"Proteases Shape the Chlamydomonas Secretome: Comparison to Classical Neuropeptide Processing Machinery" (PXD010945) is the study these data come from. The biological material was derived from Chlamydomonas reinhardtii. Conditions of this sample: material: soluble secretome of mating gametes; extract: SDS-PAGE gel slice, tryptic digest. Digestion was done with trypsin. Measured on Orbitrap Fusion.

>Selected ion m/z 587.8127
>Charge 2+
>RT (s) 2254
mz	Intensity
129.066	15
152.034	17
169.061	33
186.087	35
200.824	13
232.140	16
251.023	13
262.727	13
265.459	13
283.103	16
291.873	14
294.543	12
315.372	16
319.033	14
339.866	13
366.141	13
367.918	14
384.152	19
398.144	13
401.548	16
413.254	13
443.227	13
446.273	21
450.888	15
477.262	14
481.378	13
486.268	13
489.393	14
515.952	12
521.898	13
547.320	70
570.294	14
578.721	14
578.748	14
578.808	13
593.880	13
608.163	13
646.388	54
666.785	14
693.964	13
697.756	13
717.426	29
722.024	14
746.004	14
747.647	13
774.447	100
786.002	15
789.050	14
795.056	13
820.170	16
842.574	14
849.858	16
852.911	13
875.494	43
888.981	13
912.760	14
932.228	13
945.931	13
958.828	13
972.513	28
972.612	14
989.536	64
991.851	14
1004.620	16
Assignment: GQNTGAVTTLGR (very strong)
Chemical formula: C47H83N17O18
Calculated mass: 1173.6102 Da
Explained intensity: 46%
Bond coverage: 8 of 11
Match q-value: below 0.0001
Source protein: aspartate kinase (CHLRE_10g458500v5, A0A2K3DBP3)
Organism: Chlamydomonas reinhardtii
Order taken from the database: G1-Q2, T9-L10, G11-R12
Fragment annotation:
* 129.066 = int GA
* 169.061 = b2-NH3
* 186.087 = b2
* 232.140 = y2
* 283.103 = b3-NH3
* 384.152 = b4-NH3
* 446.273 = y4
* 486.268 = y10-H2O^2+
* 547.320 = y5
* 578.808 = precursor-H2O^2+
* 646.388 = y6
* 717.426 = y7
* 774.447 = y8
* 875.494 = y9
* 972.513 = y10-NH3
* 989.536 = y10